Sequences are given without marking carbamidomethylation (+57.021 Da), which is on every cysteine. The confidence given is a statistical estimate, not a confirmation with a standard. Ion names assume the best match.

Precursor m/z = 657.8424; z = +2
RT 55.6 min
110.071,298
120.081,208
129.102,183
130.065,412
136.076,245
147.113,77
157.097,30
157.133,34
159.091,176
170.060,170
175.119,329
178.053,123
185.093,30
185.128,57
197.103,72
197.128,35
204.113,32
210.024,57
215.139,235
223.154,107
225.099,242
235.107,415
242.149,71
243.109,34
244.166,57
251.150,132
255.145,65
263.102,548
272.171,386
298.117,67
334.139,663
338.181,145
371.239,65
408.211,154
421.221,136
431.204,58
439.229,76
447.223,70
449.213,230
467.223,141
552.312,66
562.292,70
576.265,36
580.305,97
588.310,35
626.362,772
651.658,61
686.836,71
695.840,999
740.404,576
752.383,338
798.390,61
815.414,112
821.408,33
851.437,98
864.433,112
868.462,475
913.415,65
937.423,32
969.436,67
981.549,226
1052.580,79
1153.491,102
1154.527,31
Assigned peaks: y(1) (175.119), y(2) (272.171), y(3) (371.239), y(6) (626.362), y(7) (740.404), y(8) (868.462), y(9) (981.549), y(10) (1052.580), b(2) (263.102), b(3) (334.139), b(4) (447.223), y(2)-NH3 (255.145), y(8)-NH3 (851.437), a(2) (235.107), PS-CO internal (157.097), AL-CO internal (157.133), PS internal (185.093), AL internal (185.128), VP internal (197.128), LQ internal (242.149), QN internal (243.109), imm F (120.081)
Assignment: DFALQNPSAVPR 99%
Elemental formula: C58H91N17O18
Error: -1.9 ppm
Backbone bonds with an ion: 8 of 11
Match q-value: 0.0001
Taxon: Homo sapiens
Neutral mass: 1313.670 Da
Stretches of unproven order: D1-F2, P7-A9

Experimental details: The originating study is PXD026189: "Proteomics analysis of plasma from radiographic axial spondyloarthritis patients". The origin of the sample is Homo sapiens. Experimental condition: material: depleted plasma; treatment: adalimumab; clinical group: axial spondyloarthritis, non-responder. The peptides come from proteins digested with trypsin. The measurements were made on Q Exactive HF.